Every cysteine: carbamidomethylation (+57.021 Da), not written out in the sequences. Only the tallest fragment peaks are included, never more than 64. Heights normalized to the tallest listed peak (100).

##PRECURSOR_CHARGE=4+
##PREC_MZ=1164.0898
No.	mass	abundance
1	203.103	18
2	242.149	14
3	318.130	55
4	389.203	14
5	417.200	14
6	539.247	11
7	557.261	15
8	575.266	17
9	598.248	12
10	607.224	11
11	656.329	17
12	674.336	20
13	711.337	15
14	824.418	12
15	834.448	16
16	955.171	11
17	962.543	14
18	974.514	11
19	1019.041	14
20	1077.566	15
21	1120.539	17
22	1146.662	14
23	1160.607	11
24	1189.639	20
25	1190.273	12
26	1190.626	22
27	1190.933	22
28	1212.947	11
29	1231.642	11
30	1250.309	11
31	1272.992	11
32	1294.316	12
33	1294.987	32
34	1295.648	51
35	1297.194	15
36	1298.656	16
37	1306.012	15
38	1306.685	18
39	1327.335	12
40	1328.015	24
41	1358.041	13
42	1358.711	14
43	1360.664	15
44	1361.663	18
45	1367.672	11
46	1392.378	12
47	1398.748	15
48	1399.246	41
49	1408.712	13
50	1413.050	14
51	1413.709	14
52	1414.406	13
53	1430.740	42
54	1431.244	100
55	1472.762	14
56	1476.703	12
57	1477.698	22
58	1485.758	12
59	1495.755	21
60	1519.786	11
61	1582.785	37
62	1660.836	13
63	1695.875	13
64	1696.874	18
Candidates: none found

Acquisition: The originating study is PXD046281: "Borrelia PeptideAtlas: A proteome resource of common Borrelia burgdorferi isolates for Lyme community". In terms of species, the sample is from Borreliella burgdorferi. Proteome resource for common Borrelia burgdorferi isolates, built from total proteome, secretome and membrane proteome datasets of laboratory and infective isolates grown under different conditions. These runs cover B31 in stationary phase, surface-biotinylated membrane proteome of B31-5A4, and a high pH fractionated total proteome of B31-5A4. The sample: run type: fraction series; strain: B31-5A4; extract: total proteome, high pH reversed-phase fractionation; fraction: fraction 10.